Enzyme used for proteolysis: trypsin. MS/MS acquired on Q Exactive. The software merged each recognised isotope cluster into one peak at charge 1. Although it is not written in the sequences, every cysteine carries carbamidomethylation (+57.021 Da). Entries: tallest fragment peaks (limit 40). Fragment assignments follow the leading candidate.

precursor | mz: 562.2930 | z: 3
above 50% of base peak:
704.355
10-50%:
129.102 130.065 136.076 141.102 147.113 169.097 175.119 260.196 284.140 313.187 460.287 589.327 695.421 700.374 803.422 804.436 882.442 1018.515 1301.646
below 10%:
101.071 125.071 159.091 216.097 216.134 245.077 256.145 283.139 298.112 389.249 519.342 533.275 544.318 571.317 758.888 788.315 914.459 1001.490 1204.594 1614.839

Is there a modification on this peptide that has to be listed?
No, there is none to report.

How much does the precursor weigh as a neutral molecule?
Mass (neutral) 1683.857 Da, computed as (m/z − 1.00728) × 3.

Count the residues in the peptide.
It has 15 residues.

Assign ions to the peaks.
mz,ion
175.119,y1 +R
389.249,y3 +TI
460.287,y4 +A
589.327,y5 +E
704.355,y6 +D
803.422,y7 +V
1018.515,y9 +SQ
1204.594,y10 +W
1301.646,y11 +P
758.888,y13²⁺ +SK
169.097,b2 +AP
882.442,b8
571.317,y5-H2O
914.459,y8-NH3
1001.490,y9-NH3
141.102,a2
216.097,internal SQ
216.134,internal SK
245.077,internal DE
256.145,internal PW-CO
284.140,internal PW
313.187,internal PSK
101.071,imm. Q
159.091,imm. W

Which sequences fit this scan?
* APSKPWSQVDEATIR | 0.99

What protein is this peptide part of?
3'-5' RNA helicase YTHDC2 (YTHDC2, Q9H6S0), residues 1140 to 1154.